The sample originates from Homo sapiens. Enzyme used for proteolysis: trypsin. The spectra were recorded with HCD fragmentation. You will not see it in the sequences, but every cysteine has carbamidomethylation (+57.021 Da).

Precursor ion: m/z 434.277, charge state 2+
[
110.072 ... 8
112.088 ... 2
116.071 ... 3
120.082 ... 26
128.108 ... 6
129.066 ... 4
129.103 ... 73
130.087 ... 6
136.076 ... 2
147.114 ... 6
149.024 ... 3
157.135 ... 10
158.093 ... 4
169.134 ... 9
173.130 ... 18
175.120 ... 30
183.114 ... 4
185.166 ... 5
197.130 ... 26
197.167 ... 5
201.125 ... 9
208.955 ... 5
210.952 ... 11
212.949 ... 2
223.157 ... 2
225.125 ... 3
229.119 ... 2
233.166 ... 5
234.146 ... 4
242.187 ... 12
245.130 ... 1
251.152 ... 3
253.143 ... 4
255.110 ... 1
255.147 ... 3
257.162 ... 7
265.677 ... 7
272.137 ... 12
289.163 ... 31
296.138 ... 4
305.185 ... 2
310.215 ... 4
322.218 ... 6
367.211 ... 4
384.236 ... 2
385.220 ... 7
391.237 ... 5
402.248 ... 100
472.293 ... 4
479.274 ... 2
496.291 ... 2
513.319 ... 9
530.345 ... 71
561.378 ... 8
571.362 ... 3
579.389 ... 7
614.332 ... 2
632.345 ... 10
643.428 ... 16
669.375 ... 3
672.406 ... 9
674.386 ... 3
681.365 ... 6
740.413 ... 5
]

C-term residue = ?
R, arginine.

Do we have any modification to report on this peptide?
Yes, it is modified: cyclisation to pyroglutamate on the N-terminus.

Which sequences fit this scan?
{"[Gln->pyro-Glu]-QIIKLNR": 0.99}

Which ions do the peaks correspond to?
402.248 (y(3)), 530.345 (y(4)), 289.163 (y(2)), 175.120 (y(1)), 197.130 (a(2)), 643.428 (y(5)), 242.187 (int. IK), 272.137 (y(2)-NH3), 513.319 (y(4)-NH3), 561.378 (b(5)-H2O), 385.220 (y(3)-NH3), 265.677 (y(4)^2+), 579.389 (b(5)), 257.162 (y(4)-NH3^2+), 322.218 (y(5)^2+), 310.215 (a(3)), 158.093 (y(1)-NH3), 225.125 (b(2)), 112.088 (imm(R-NH3)), 384.236 (y(3)-H2O)